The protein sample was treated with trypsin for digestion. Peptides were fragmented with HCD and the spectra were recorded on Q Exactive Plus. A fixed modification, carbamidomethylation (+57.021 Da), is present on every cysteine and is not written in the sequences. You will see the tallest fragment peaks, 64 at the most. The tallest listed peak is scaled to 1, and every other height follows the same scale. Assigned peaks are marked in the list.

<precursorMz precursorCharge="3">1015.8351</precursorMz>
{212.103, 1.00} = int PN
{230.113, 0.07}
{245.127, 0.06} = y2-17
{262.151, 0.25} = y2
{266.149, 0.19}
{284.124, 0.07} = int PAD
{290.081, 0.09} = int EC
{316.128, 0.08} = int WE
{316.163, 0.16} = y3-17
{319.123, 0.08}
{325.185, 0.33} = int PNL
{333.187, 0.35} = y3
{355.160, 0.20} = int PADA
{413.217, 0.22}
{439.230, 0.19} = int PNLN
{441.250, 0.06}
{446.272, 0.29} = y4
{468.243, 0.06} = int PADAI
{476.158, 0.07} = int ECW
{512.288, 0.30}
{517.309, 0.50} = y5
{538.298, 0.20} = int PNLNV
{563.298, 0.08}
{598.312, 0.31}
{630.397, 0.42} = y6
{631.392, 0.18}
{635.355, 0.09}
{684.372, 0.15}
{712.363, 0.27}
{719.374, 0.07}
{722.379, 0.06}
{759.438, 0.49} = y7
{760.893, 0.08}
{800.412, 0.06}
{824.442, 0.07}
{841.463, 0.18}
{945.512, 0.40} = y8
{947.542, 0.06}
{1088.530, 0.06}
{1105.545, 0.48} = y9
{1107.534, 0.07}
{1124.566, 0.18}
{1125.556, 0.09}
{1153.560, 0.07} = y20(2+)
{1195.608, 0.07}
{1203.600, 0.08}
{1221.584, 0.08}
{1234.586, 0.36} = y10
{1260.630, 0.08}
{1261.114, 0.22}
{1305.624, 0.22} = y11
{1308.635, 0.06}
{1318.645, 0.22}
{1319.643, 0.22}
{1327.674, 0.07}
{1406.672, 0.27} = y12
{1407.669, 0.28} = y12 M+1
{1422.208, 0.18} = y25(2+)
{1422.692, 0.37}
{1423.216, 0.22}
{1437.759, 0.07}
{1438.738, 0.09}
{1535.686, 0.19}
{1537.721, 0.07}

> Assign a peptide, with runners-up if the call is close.
AMPNLNVFRPADAIETAECWELALASR - 0.99

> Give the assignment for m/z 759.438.
The ion y7 accounts for m/z 759.438: the last 7 residues (ELALASR), charge 1+.

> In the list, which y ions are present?
y2, y3, y4, y5, y6, y7, y8, y9, y10, y11, y12, y20 and y25.

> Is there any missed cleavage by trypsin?
There are none.